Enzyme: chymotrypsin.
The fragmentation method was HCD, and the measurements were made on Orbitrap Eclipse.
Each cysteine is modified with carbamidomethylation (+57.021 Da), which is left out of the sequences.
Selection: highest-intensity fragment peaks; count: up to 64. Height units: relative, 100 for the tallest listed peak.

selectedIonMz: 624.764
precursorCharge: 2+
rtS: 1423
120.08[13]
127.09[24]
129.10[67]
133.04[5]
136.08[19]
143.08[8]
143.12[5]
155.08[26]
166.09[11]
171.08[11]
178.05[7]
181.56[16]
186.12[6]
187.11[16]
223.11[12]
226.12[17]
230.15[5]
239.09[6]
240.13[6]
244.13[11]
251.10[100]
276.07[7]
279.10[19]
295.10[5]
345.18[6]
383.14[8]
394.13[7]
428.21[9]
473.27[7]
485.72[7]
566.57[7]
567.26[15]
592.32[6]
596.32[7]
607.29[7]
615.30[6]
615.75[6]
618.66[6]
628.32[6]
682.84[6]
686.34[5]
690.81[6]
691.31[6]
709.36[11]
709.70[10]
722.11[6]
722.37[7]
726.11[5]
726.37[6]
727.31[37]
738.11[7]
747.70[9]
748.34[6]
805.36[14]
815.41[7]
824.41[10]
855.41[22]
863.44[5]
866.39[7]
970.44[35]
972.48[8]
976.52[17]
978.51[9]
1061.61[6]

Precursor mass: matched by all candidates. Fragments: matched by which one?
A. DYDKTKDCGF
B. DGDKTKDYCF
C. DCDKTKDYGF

DYDKTKDCGF, candidate A.

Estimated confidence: 99%
Identified fragments: 166.09 = y1, 223.11 = y2, 383.14 = y3, 727.31 = y6, 855.41 = y7, 428.21 = y7^2, 970.44 = y8, 485.72 = y8^2, 567.26 = y9^2, 279.10 = b2, 394.13 = b3, 866.39 = b7, 251.10 = a2, 230.15 = internal-KT, 244.13 = internal-DK, 276.07 = internal-DC, 345.18 = internal-DKT, 473.27 = internal-DKTK, 120.08 = imm(F), 133.04 = imm(C(cam)), 136.08 = imm(Y)